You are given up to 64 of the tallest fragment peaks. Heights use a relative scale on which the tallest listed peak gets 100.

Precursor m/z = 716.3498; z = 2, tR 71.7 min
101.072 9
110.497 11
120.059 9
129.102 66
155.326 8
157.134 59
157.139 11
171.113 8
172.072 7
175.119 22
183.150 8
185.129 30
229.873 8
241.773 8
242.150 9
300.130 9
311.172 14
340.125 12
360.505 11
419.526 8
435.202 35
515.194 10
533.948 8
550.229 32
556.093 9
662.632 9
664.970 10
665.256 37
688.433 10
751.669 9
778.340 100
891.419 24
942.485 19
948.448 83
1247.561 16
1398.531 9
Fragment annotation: 175.119 [y1] | 435.202 [y3] | 550.229 [y4] | 665.256 [y5] | 778.340 [y6] | 891.419 [y7] | 948.448 [y8] | 1247.561 [y11] | 185.129 [b2] | 242.150 [b3] | 157.134 [a2] | 171.113 [LG internal] | 172.072 [GN internal] | 300.130 [GNQ internal] | 101.072 [imm(Q)]
Interpretation: ALGNQGIIDDMER
Assignment confidence: 99%
PTMs: none
Formula: C58H98N18O22S
Calculated monoisotopic mass: 1430.6824 Da
Error: +1.9 ppm
Matched intensity: 64%
Bonds covered: 9 of 12
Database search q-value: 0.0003
Protein match: UDP-N-acetylhexosamine pyrophosphorylase (UAP1, A0A671W0J6)
Location: 230-242
Measured neutral mass: 1430.685 Da
Order not fixed by the main ion series: A1-L2, N4-Q5, M11-E12

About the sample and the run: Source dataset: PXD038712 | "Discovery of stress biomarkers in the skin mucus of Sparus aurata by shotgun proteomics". The specimen is from Sparus aurata. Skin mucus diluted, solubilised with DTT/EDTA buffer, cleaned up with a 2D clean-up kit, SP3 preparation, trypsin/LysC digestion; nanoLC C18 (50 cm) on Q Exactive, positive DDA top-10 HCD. Sample details: material: skin mucus; treatment: hypoxia. Protease for the digest: trypsin. Instrument of acquisition: Q Exactive.